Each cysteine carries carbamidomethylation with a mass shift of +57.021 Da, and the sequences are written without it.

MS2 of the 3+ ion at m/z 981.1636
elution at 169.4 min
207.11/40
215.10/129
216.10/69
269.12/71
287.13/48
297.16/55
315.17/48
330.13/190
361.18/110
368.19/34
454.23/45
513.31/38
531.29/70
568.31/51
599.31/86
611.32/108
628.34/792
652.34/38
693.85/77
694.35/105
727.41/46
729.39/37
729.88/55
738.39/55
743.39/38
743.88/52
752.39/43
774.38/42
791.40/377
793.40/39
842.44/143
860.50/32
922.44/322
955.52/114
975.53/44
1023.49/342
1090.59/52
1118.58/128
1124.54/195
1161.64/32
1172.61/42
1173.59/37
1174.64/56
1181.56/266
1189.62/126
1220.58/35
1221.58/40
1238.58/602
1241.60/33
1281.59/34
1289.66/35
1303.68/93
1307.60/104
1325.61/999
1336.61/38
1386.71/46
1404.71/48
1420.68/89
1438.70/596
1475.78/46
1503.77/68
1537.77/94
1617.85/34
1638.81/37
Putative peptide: DVDIRKDLYANTVLSGGTTMYPGIADR - 99%
Modifications: none
Molecular formula: C127H205N35O43S
Precursor mass error: +1.3 ppm
Matched intensity: 90%
Backbone bonds with an ion: 21 of 26
Order not fixed by the main ion series: D1-V2, I4-R5, G23-I24, A25-R27
Peak identities:
207.11/40 [?]
215.10/129 [b2]
216.10/69 [int NT]
269.12/71 [int ANT-H2O]
287.13/48 [int ANT]
297.16/55 [int NTV-H2O]
315.17/48 [int NTV]
330.13/190 [b3]
361.18/110 [y3]
368.19/34 [?]
454.23/45 [int PGIAD]
513.31/38 [int DIRK]
531.29/70 [y5]
568.31/51 [?]
599.31/86 [b5]
611.32/108 [y6-NH3]
628.34/792 [y6]
652.34/38 [b11²⁺]
693.85/77 [b12-H2O²⁺]
694.35/105 [b12-NH3²⁺]
727.41/46 [b6]
729.39/37 [?]
729.88/55 [?]
738.39/55 [?]
743.39/38 [b13-H2O²⁺]
743.88/52 [b13-NH3²⁺]
752.39/43 [b13²⁺]
774.38/42 [y7-NH3]
791.40/377 [y7]
793.40/39 [?]
842.44/143 [b7]
860.50/32 [?]
922.44/322 [y8]
955.52/114 [b8]
975.53/44 [?]
1023.49/342 [y9]
1090.59/52 [a9]
1118.58/128 [b9]
1124.54/195 [y10]
1161.64/32 [?]
1172.61/42 [?]
1173.59/37 [?]
1174.64/56 [?]
1181.56/266 [y11]
1189.62/126 [b10]
1220.58/35 [y12-H2O]
1221.58/40 [y12-H2O 13C]
1238.58/602 [y12]
1241.60/33 [?]
1281.59/34 [?]
1289.66/35 [?]
1303.68/93 [?]
1307.60/104 [y13-H2O]
1325.61/999 [y13]
1336.61/38 [?]
1386.71/46 [b12-H2O]
1404.71/48 [b12]
1420.68/89 [y14-H2O]
1438.70/596 [y14]
1475.78/46 [a13]
1503.77/68 [b13]
1537.77/94 [y15]
1617.85/34 [?]
1638.81/37 [y16]

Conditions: Source species: Homo sapiens. Sample conditions: material: colon mucosa biopsy; clinical group: rheumatoid arthritis, gastrointestinal healthy; method: label-free LC-MS/MS, Q Exactive Plus, positive DDA. How were the ions fragmented? By HCD.